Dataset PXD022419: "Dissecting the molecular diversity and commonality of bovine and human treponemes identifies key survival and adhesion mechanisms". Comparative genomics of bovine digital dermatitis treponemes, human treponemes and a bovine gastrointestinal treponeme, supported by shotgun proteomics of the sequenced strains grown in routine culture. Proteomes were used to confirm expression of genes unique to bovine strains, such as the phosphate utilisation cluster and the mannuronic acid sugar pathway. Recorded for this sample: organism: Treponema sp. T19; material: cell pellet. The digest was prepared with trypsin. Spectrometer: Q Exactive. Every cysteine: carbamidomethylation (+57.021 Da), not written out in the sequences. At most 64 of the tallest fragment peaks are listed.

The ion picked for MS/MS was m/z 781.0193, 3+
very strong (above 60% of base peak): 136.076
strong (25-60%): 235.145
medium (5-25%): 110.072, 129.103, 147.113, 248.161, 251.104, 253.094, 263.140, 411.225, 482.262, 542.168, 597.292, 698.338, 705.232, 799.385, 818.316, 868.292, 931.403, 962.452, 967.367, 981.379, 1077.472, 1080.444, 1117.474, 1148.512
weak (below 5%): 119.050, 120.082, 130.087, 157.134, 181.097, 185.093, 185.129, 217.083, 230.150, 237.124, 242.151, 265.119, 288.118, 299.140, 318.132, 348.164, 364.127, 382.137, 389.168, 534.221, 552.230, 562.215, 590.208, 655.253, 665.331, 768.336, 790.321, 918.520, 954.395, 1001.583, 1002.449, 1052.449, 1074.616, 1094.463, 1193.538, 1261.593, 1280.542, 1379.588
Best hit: VYYCEHDLLADYTTDAYTK (prob. 99%)
Modifications: only the fixed ones; Error: +4.5 ppm; Intensity explained: 75%; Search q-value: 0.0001; From protein: Electron transfer flavoprotein subunit alpha (HMPREF9195_00090, A0AA87NNY1); Observed mass: 2340.036 Da; Order not fixed by the main ion series: V1-Y2, Y3-D7
Peaks accounted for: 110.072 [Imm-H], 129.103 [y1-H2O], 130.087 [y1-NH3], 136.076 [Imm-Y], 147.113 [y1], 157.134 [internal-LA-CO], 185.129 [internal-LA], 217.083 [internal-TD], 230.150 [y2-H2O], 235.145 [a2], 237.124 [internal-YT-CO], 248.161 [y2], 253.094 [internal-HD], 263.140 [b2], 265.119 [internal-YT], 288.118 [internal-TDA], 318.132 [internal-TTD], 364.127 [internal-EHD-H2O], 382.137 [internal-EHD], 389.168 [internal-TTDA], 411.225 [y3], 482.262 [y4], 542.168 [internal-CEHD], 590.208 [internal-YCEH], 597.292 [y5], 698.338 [y6], 799.385 [y7], 962.452 [y8], 967.367 [b7], 1052.449 [a8], 1077.472 [y9], 1080.444 [b8], 1148.512 [y10], 1193.538 [b9], 1261.593 [y11], 1379.588 [b11]